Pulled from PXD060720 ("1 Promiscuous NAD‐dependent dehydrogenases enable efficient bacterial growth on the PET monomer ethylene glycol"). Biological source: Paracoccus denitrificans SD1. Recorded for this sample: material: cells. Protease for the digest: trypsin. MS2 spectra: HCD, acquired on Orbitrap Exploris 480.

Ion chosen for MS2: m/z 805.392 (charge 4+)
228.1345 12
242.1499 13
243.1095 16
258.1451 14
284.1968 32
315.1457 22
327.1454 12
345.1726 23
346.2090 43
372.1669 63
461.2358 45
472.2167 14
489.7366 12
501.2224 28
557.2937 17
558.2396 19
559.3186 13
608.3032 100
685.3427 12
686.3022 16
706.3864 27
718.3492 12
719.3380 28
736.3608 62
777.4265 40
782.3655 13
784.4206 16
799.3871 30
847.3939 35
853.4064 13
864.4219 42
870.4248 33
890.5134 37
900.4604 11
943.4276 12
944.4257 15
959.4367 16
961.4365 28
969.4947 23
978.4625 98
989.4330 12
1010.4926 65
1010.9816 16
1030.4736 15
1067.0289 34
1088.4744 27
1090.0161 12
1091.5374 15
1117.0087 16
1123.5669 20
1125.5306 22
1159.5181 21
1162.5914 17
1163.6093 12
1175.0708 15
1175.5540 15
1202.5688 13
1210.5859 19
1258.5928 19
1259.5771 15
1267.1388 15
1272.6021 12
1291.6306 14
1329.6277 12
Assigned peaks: 608.3032 y5+ | 978.4625 y8+ | 372.1669 b3+ | 736.3608 y6+ | 461.2358 y4+ | 346.2090 y3+ | 864.4219 y7+ | 847.3939 y7-NH3+ | 870.4248 b7+ | 284.1968 internal LAV | 799.3871 b6+ | 501.2224 internal QWW | 719.3380 y6-NH3+ | 961.4365 y8-NH3+ | 969.4947 b8+ | 315.1457 internal QW | 1125.5306 y20++ | 558.2396 b4+ | 1210.5859 y22++ | 1162.5914 y10+ | 243.1095 internal NQ | 1117.0087 y20-NH3++ | 686.3022 b5+ | 1175.0708 y21++ | 1267.1388 y23++ | 1091.5374 y9+ | 258.1451 y2-NH3+ | 1291.6306 y11+ | 242.1499 internal QL | 782.3655 b6-NH3+ | 853.4064 b7-NH3+ | 718.3492 y6-H2O+ | 1090.0161 y19++ | 228.1345 internal LN | 489.7366 y8++
Best candidate: GQWWQLAVADEDTAKEVEALNQQFDAQK
How sure: secure
PTMs: none | Share of listed intensity explained: 63% | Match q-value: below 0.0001 | Taxon: Paracoccus denitrificans